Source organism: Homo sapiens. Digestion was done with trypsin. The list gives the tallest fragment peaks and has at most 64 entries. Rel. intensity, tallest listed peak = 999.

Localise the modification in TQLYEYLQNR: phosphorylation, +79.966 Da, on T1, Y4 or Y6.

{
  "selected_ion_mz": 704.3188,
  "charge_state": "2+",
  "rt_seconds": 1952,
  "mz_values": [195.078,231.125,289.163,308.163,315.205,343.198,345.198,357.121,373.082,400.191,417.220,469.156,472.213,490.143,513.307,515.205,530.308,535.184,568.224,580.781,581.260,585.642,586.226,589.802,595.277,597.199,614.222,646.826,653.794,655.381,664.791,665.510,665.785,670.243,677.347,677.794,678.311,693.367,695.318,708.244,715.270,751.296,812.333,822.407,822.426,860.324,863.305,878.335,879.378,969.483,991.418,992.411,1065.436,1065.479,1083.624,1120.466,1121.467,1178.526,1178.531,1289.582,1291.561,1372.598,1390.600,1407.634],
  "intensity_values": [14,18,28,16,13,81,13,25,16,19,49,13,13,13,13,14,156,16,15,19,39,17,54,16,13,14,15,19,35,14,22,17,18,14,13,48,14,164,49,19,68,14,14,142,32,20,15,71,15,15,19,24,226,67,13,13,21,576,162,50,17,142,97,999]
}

Y4, not Y6, is consistent with y_5 at 693.367, b_5 at 715.270 and y_6 at 822.407. Judged by b_3 at 343.198, y_7 at 1065.436 and y_8 at 1178.526, the fit is to Y4 and not to T1. TQLY(ph)EYLQNR, modified at Y4.

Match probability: 99%
Fragment matches: precursor 1407.634, y_8 1178.526, y_7 1065.436, y_5 693.367, y_4 530.308, y_6 822.407, b_3 343.198, b_6 878.335, b_5 715.270, b_4 586.226, precursor-18^2 695.318, y_3 417.220, y_8-17^2 581.260, y_9^2 653.794, y_2 289.163, internal LY(ph) 357.121, b_6-18 860.324, y_3-17 400.191, b_7 991.418, internal Y(ph)E 373.082, b_4-18 568.224, internal QLY(ph)E 614.222, a_3 315.205